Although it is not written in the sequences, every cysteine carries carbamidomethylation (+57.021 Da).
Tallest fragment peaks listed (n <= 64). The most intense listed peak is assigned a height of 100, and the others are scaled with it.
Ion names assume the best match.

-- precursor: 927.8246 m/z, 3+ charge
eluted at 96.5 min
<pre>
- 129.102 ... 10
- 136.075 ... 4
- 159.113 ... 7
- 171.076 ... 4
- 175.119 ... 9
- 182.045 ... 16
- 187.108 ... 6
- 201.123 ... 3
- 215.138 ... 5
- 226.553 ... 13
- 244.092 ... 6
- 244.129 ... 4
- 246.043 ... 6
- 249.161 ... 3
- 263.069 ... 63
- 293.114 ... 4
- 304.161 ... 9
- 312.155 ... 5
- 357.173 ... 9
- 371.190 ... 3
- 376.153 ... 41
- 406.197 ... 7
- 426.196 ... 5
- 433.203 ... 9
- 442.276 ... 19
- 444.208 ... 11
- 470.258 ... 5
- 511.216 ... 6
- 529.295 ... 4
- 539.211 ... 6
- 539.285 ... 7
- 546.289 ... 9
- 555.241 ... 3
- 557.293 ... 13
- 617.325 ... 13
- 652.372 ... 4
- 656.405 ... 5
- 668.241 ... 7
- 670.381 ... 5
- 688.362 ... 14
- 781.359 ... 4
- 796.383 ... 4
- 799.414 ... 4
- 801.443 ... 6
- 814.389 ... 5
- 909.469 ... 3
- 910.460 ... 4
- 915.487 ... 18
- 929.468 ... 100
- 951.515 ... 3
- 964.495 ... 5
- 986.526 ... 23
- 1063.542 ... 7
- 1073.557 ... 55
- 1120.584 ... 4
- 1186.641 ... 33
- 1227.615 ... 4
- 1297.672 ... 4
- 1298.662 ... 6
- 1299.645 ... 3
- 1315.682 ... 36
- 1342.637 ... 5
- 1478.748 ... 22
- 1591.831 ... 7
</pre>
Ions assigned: 175.119: y1 +R, 951.515: y7, 1227.615: y9 +FE, 1342.637: y10 +D, 964.495: y15++, 1063.542: y17++ +PT, 187.108: b2 +SV, 656.405: b6, 159.113: a2, 136.075: immonium Y
Top hit: SVIDKLPTPVNFKDFELNWYTVR
Probability: 90%
PTMs: none
Molecular formula: C131H197N31O36
Calculated mass: 2780.4538 Da
Precursor mass error: -0.6 ppm
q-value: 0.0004
Measured neutral mass: 2780.452 Da
Stretches of unproven order: S1-V2, I3-L6, P7-T8, P9-K13, F15-E16, L17-V22
Probably mixed in: DM(+15.99)LYELSANLAALEER (2+), giving 263.069: b2, 304.161: y2, 376.153: b3, 433.203: y3, 546.289: y4, 617.325: y5, 688.362: y6, 801.443: y7, 915.487: y8, 986.526: y9, 1073.557: y10, 1186.641: y11, 1315.682: y12, 1478.748: y13, 1591.831: y14

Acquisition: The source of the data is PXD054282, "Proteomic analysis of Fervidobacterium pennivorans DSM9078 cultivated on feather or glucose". The sample derives from Fervidobacterium pennivorans DSM 9078. Sample conditions: strain: DSM 9078; genome: CP003260. Cleaved with trypsin. The mass spectrometer used for acquisition was Orbitrap Exploris 480.